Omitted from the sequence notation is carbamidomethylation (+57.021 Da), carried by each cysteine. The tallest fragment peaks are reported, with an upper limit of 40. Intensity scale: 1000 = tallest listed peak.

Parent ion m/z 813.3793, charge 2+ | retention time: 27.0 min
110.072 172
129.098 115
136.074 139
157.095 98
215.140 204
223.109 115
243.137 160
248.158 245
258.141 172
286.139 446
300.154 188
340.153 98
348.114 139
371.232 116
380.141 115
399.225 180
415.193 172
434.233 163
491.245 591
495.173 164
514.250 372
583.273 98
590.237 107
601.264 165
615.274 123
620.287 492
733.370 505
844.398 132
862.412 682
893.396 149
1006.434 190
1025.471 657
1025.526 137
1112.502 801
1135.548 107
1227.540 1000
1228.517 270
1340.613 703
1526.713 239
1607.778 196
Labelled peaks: 248.158 y2 | 434.233 y4 | 491.245 y5 | 620.287 y6 | 733.370 y7 | 862.412 y8 | 1025.471 y9 | 1112.502 y10 | 1227.540 y11 | 1340.613 y12 | 1526.713 y14 | 157.095 b2 | 286.139 b3 | 399.225 b4 | 514.250 b5 | 893.396 b8 | 844.398 y8-18 | 583.273 b6-18 | 258.141 a3 | 300.154 int GEL | 495.173 int DSYE | 136.074 imm Y
Rank 1: VGELDSYEIEGGETK, probability 99%
Modified residues: none | Monoisotopic mass: 1624.7468 Da | Precursor error: -1.7 ppm | Intensity explained: 75% | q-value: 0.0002

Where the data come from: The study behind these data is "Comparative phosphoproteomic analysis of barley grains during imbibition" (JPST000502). The study asks how after-ripening, which reduces grain dormancy, changes phosphosignaling in barley embryos during water imbibition. Freshly harvested and after-ripened half-grains were imbibed for 0, 1, 3 and 10 h, and the phosphoproteomes of the dissected embryos were compared. Sample conditions: organism: Hordeum vulgare; strain: Golden Promise; material: embryo; extract: phosphopeptide enrichment (HAMMOC, titania). The peptides result from digestion with trypsin. Measurements were performed with TripleTOF 5600 as the instrument.